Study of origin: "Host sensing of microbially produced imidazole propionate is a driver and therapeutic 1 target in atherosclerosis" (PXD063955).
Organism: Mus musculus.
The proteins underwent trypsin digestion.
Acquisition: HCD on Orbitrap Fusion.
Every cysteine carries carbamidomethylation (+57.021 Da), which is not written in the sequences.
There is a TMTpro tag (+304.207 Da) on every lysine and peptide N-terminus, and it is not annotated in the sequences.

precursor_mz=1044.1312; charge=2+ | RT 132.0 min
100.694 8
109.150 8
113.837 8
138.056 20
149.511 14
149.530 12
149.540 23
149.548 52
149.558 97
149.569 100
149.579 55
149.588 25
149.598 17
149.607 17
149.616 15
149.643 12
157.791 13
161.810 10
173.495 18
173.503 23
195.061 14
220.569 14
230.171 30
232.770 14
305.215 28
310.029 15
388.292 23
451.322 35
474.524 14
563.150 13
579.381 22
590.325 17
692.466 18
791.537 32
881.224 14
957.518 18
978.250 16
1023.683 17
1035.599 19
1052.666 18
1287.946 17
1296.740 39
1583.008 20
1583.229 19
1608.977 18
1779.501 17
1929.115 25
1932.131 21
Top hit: SLKDEDVLQK
How sure: 99%
Other contenders: -
Modified residues: only the fixed ones
Chemical formula: C74[13C]21H162N16[15N]6O28
Precursor error: +1.1 ppm
Bond coverage: 5 of 9
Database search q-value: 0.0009
Protein: Very-long-chain enoyl-CoA reductase (Tecr, Q9CY27)
Protein positions: 58-67
Taxon: Mus musculus
Precursor neutral mass: 2086.248 Da
Order not shown by the fragments: S1-D4, E5-D6
Peak labels:
  451.322 y1
  579.381 y2
  692.466 y3
  791.537 y4
  1035.599 y6
  1052.666 b4
  1296.740 b6
  305.215 cleaved tag